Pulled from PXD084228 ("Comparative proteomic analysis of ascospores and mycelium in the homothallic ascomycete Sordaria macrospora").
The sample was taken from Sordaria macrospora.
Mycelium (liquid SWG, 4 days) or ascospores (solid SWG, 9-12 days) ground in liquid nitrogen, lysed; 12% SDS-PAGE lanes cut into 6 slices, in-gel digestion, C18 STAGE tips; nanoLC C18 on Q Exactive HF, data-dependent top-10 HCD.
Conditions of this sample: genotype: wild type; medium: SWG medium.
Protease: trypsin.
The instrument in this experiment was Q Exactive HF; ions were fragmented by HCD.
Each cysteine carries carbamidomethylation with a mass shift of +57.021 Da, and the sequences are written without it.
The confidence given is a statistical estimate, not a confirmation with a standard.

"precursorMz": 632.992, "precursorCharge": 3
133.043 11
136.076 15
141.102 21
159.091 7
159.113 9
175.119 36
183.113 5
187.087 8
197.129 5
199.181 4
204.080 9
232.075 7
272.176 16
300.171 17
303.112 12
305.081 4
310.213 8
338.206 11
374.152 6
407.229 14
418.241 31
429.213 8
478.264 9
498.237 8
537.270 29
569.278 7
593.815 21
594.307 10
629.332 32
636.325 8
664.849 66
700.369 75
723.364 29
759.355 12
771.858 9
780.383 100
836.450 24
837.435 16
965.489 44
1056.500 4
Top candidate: [-17.0265]-QLICAAAIGTRPEDKDR (99%)
Modified residues: cyclisation to pyroglutamate on the N-terminus
Theoretical neutral mass: 1895.9523 Da
Matched intensity: 64%
Cleavages seen: 9 of 16
Species: Sordaria macrospora
Order not fixed by the main ion series: Q1-I3, G9-R11, P12-D14, K15-D16
Fragment ions: 133.043 immonium C(cam); 175.119 y1; 197.129 a2; 204.080 int(CA-CO); 232.075 int(CA); 303.112 int(CAA); 310.213 a3; 338.206 b3; 374.152 int(CAAA); 418.241 y3; 498.237 b4; 537.270 y9^2; 569.278 b5; 593.815 y10^2; 629.332 y11^2; 664.849 y12^2; 700.369 y13^2; 759.355 y6; 780.383 y14^2; 1056.500 y9-NH3